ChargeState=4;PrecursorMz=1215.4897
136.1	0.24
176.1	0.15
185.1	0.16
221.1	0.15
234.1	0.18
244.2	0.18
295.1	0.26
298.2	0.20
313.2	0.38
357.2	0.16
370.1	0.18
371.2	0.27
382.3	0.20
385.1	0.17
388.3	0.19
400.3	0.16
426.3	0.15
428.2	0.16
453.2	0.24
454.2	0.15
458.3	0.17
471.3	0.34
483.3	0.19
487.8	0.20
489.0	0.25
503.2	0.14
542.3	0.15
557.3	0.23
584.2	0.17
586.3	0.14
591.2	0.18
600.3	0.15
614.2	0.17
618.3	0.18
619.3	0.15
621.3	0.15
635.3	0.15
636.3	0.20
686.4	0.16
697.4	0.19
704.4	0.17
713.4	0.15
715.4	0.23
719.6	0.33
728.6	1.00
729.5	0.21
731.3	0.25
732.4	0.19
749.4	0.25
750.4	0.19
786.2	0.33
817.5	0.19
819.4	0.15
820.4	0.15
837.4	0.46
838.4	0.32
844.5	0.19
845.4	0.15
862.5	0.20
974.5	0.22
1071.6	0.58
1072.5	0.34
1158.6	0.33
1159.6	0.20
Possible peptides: unidentified

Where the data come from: Sampled organism(s): Mus musculus. The data come from Orbitrap Fusion Lumos. Fragment masses are of low resolution, good to about 0.5 m/z.